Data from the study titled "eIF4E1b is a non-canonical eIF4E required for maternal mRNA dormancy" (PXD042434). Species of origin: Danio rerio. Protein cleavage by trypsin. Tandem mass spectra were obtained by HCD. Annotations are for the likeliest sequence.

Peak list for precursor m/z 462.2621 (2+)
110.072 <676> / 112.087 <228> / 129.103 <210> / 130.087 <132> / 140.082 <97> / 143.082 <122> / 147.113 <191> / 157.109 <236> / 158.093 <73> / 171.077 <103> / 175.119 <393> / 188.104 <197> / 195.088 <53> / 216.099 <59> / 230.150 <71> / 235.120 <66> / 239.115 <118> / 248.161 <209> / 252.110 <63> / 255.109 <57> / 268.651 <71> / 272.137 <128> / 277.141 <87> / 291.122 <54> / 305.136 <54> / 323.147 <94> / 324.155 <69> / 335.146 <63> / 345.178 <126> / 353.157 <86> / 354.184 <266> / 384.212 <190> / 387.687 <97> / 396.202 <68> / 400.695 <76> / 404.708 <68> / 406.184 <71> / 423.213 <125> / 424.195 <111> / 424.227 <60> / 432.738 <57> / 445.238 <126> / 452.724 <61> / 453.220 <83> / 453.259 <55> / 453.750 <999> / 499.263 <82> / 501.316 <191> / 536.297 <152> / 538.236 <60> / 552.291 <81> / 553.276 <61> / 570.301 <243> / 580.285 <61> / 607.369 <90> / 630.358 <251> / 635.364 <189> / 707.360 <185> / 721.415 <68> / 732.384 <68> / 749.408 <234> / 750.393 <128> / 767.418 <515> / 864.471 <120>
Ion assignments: imm(H) = 110.072, imm(R-NH3) = 112.087, y1-H2O = 157.109, y1-NH3 = 158.093, y1 = 175.119, b4(2+) = 268.651, y2-NH3 = 272.137, b2-NH3 = 277.141, y6(2+) = 384.212, b3-NH3 = 406.184, b3 = 423.213, p-H2O(2+) = 453.259, p-NH3(2+) = 453.750, y4 = 501.316, b4 = 536.297, a5 = 607.369, y5 = 630.358, b5 = 635.364, a6 = 721.415, b6-NH3 = 732.384, b6 = 749.408, y6-NH3 = 750.393, y6 = 767.418
Proposed sequence: RHELVNR (99%)
Modified residues: none
Share of listed intensity explained: 55%
Cleavages seen: 6 of 6
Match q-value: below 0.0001
From protein: Dolichyl-diphosphooligosaccharide--protein glycosyltransferase subunit 1 (rpn1, Q8AYB9)
Organism: Danio rerio